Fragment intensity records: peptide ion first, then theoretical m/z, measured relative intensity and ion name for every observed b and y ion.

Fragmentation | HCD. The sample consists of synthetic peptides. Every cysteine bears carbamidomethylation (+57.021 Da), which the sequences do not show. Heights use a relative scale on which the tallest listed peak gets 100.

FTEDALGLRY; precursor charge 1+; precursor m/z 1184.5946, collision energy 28
338.182 <2.0> = y2+, 451.266 <2.0> = y3+, 508.288 <3.0> = y4+, 564.230 <5.0> = b5+, 621.372 <2.0> = y5+, 677.314 <5.0> = b6+,
692.409 <100.0> = y6+, 734.336 <4.0> = b7+, 807.436 <19.0> = y7+, 847.420 <5.0> = b8+, 1003.521 <16.0> = b9+

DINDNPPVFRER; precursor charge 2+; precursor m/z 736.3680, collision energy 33
175.119 <14.0> = y1+, 229.118 <7.0> = b2+, 304.162 <3.0> = y2+, 343.161 <4.0> = b3+, 402.230 <4.0> = y6++, 450.756 <40.0> = y7++,
458.188 <5.0> = b4+, 507.778 <100.0> = y8++, 565.291 <4.0> = y9++, 572.231 <3.0> = b5+, 607.331 <2.0> = y4+, 622.313 <8.0> = y10++,
678.855 <41.0> = y11++, 803.452 <7.0> = y6+, 900.505 <8.0> = y7+, 1014.548 <2.0> = y8+, 1297.617 <3.0> = b11+

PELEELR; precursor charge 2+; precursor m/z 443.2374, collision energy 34
175.119 <26.0> = y1+, 227.103 <51.0> = b2+, 288.203 <37.0> = y2+, 340.187 <5.0> = b3+, 417.246 <15.0> = y3+, 546.288 <29.0> = y4+,
659.372 <100.0> = y5+, 788.415 <94.0> = y6+

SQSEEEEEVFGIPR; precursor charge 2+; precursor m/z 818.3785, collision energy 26
175.119 <4.0> = y1+, 216.098 <58.0> = b2+, 272.172 <100.0> = y2+, 303.130 <12.0> = b3+, 385.256 <11.0> = y3+, 432.173 <7.0> = b4+,
442.277 <43.0> = y4+, 561.215 <8.0> = b5+, 589.346 <52.0> = y5+, 688.414 <26.0> = y6+, 690.258 <6.0> = b6+, 710.833 <1.0> = y12++,
774.862 <1.0> = y13++, 817.457 <26.0> = y7+, 819.300 <5.0> = b7+, 946.499 <33.0> = y8+, 948.343 <9.0> = b8+, 1047.411 <9.0> = b9+,
1075.542 <36.0> = y9+, 1194.480 <4.0> = b10+, 1204.584 <31.0> = y10+, 1251.501 <6.0> = b11+, 1333.627 <15.0> = y11+, 1364.585 <5.0> = b12+,
1420.659 <55.0> = y12+

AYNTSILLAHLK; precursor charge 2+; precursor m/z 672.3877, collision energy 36
147.113 <27.0> = y1+, 235.108 <53.0> = b2+, 260.197 <32.0> = y2+, 349.151 <18.0> = b3+, 397.256 <85.0> = y3+, 450.198 <10.0> = b4+,
468.293 <64.0> = y4+, 581.377 <51.0> = y5+, 694.461 <100.0> = y6+, 807.545 <39.0> = y7+, 894.577 <52.0> = y8+, 995.625 <29.0> = y9+,
1109.668 <38.0> = y10+

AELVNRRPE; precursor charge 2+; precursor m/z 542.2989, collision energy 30
201.087 <34.0> = b2+, 245.113 <19.0> = y2+, 314.171 <22.0> = b3+, 385.717 <2.0> = y6++, 401.214 <6.0> = y3+, 413.239 <3.0> = b4+,
420.246 <49.0> = b7++, 442.259 <100.0> = y7++, 468.772 <6.0> = b8++, 506.780 <4.0> = y8++, 683.383 <3.0> = b6+

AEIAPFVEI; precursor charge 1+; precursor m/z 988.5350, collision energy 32
201.087 <39.0> = b2+, 261.145 <5.0> = y2+, 314.171 <66.0> = b3+, 360.213 <18.0> = y3+, 385.208 <25.0> = b4+, 482.261 <9.0> = b5+,
604.334 <100.0> = y5+, 629.329 <11.0> = b6+, 675.371 <12.0> = y6+, 728.398 <9.0> = b7+, 857.440 <5.0> = b8+

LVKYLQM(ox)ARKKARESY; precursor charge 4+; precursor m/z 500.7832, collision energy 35
182.081 <9.4> = y1+, 213.160 <16.7> = b2+, 269.113 <2.1> = y2+, 341.255 <2.1> = b3+, 373.234 <2.1> = b6++, 377.198 <3.1> = y6++,
419.224 <2.1> = y10+++, 441.246 <2.1> = y7++, 461.910 <2.1> = y11+++, 499.605 <8.3> = y12+++, 504.318 <8.3> = b4+, 519.296 <4.2> = y8++,
553.959 <20.8> = y13+++, 554.815 <16.7> = y9++, 560.321 <1.0> = b9++, 596.658 <100.0> = y14+++, 625.294 <8.3> = y5+, 628.332 <27.1> = y10++,
629.680 <27.1> = y15+++, 692.362 <33.3> = y11++, 748.904 <62.5> = y12++, 753.389 <3.1> = y6+, 830.435 <93.8> = y13++, 881.484 <3.1> = y7+,
894.483 <4.2> = y14++

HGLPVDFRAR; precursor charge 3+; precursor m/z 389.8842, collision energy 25
175.119 <1.0> = y1+, 195.088 <6.0> = b2+, 275.166 <100.0> = y4++, 308.172 <10.0> = b3+, 430.741 <13.0> = y7++, 487.283 <5.0> = y8++,
515.793 <28.0> = y9++, 619.320 <16.0> = b6+

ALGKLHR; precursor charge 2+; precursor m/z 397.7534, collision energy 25
175.119 <16.0> = y1+, 185.128 <16.0> = b2+, 242.150 <2.0> = b3+, 277.182 <5.0> = y4++, 305.693 <56.0> = y5++, 312.178 <13.0> = y2+,
362.235 <39.0> = y6++, 370.245 <2.0> = b4+, 425.262 <31.0> = y3+, 483.329 <4.0> = b5+, 553.357 <8.0> = y4+, 610.378 <100.0> = y5+,
620.388 <7.0> = b6+, 723.462 <3.0> = y6+